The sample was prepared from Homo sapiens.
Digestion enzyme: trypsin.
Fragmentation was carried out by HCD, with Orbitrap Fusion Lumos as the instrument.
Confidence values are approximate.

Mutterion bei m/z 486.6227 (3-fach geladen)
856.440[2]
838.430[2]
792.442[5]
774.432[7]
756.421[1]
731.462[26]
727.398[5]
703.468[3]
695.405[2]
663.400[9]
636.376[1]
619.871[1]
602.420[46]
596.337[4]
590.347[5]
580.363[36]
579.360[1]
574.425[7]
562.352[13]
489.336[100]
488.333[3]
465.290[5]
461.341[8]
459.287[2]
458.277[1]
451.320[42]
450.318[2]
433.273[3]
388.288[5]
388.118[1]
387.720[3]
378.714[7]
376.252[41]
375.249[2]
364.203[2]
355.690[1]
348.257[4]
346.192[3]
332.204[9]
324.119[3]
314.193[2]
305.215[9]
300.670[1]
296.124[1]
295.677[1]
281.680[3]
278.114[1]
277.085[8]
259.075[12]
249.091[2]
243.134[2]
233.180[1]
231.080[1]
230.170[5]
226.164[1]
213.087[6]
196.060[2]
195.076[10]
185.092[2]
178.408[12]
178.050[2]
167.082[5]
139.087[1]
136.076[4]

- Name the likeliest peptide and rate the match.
  (tmtpro)-ALIEM(ox)EK(tmtpro) (high)

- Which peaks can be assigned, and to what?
  226.16 (y1++), 243.13 (internal-IE), 249.09 (internal-EM(ox)-CO), 259.08 (internal-EM(ox)-H2O), 277.09 (internal-EM(ox)), 281.68 (y2-H2O++), 305.22 (tag ion), 332.20 (y3-CH4SO++), 348.26 (a1), 355.69 (y3-NH3++), 364.20 (y3++), 376.25 (b1), 451.32 (y1), 461.34 (a2), 465.29 (prec-CH4SO+++), 489.34 (b2), 562.35 (y2-H2O), 574.43 (a3), 580.36 (y2), 602.42 (b3), 663.40 (y3-CH4SO), 703.47 (a4), 727.40 (y3), 731.46 (b4), 792.44 (y4-CH4SO), 838.43 (y4-H2O), 856.44 (y4)

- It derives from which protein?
  Non-POU domain-containing octamer-binding protein (NONO, Q15233), residues 273 to 279.

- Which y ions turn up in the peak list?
  y1, y2, y3 and y4.

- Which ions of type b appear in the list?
  b1, b2, b3 and b4.

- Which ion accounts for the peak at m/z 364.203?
  m/z 364.203 corresponds to y3++, i.e. the last 3 residues (MEK), charge 2+.